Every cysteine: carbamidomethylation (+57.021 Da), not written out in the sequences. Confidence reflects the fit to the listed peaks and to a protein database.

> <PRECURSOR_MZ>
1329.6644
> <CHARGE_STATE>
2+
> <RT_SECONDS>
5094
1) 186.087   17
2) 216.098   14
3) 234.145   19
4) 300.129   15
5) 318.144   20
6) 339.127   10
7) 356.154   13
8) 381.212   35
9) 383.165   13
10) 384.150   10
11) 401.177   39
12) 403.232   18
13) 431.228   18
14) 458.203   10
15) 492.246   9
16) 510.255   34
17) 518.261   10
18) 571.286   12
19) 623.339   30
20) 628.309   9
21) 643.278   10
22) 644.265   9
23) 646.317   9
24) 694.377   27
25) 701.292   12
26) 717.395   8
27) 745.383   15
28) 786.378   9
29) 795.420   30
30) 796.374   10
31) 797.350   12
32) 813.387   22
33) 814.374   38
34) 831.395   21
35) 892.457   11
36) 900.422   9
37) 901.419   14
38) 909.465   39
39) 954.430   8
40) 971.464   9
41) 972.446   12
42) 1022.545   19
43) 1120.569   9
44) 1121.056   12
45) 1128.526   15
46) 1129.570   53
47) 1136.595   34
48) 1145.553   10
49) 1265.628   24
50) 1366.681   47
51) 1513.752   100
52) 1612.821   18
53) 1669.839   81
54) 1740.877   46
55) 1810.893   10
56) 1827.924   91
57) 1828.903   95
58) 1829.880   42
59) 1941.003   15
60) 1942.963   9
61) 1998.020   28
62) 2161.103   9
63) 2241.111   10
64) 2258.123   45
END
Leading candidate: ANNTPYGLSAGVFTENLNTALEFSK (confidence 0.90)
Modifications: none; Elemental formula: C118H180N30O40; Theoretical neutral mass: 2657.2973 Da; Precursor error: +6.4 ppm; Organism: Nasonia vitripennis; Order taken from the database: A1-N2, S24-K25
Fragment matches: b2 (186.087); internal NT (216.098); y2 (234.145); b3 (300.129); internal PYG (318.144); y3 (381.212); b4-H2O (383.165); b4-NH3 (384.150); b4 (401.177); internal PYGL (431.228); y4-H2O (492.246); y4 (510.255); internal PYGLS (518.261); y5 (623.339); b6-H2O (643.278); b6-NH3 (644.265); y6 (694.377); b7-NH3 (701.292); y7 (795.420); b8-H2O (813.387); b8-NH3 (814.374); b8 (831.395); b9-H2O (900.422); y8 (909.465); b10-H2O (971.464); b10-NH3 (972.446); y9 (1022.545); y21-H2O^2+ (1120.569); y21-NH3^2+ (1121.056); b12-NH3 (1128.526); y21^2+ (1129.570); y10 (1136.595); b12 (1145.553); y11 (1265.628); y12 (1366.681); y13 (1513.752); y14 (1612.821); y15 (1669.839); y16 (1740.877); y17-NH3 (1810.893); y17 (1827.924); y18 (1941.003); y19 (1998.020); y20 (2161.103); y21-NH3 (2241.111); y21 (2258.123)

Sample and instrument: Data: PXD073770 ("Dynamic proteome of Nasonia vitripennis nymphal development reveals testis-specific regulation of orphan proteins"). Biological source: Nasonia vitripennis. Digested with trypsin. Spectrometer: Q Exactive HF.